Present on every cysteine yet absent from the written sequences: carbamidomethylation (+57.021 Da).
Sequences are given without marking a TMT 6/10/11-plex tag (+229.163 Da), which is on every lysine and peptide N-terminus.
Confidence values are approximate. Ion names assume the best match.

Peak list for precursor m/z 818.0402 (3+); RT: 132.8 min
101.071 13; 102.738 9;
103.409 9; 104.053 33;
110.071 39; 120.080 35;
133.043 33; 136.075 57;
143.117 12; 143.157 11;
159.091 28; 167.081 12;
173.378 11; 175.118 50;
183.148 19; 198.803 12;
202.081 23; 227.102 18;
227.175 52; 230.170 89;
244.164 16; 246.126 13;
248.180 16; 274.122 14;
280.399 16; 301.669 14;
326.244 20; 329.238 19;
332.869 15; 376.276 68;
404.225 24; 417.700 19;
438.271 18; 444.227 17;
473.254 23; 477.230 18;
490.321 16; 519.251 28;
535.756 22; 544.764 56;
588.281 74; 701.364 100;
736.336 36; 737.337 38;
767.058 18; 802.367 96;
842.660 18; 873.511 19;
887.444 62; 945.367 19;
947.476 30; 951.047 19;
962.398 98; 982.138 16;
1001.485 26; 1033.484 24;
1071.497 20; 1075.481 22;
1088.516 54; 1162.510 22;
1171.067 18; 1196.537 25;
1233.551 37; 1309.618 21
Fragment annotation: 101.071 -> imm Q | 104.053 -> imm M | 133.043 -> imm C(cam) | 159.091 -> imm W | 175.118 -> y1 | 202.081 -> int NS | 230.170 -> cleaved tag | 246.126 -> int IC-28 | 274.122 -> int IC | 404.225 -> y3 | 473.254 -> b2 | 519.251 -> y4 | 588.281 -> b3 | 701.364 -> b4 | 802.367 -> y7 | 887.444 -> b5 | 945.367 -> y8-17 | 962.398 -> y8 | 1001.485 -> b6 | 1071.497 -> b7-17 | 1075.481 -> y9 | 1088.516 -> b7 | 1162.510 -> y10 | 1233.551 -> y11
Putative peptide: NEDLWNSMASICPADDTQR, 0.99
Molecular formula: C98[13C]4H159N28[15N]O37S2
Precursor mass error: -0.4 ppm
Backbone bonds with an ion: 14 of 18
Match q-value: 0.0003
Protein: Aminopeptidase (ERAP1, A0ABI7WVQ6)
Residues: 511-529
Organism: Felis catus
Neutral mass: 2451.099 Da
Order taken from the database: N1-E2, P13-D15, T17-Q18

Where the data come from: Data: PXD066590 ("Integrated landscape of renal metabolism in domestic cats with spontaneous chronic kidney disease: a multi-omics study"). The sample was sourced from Felis catus. Sample details: material: kidney cortex. Cleavage enzyme: trypsin. MS instrument: Orbitrap Fusion Lumos.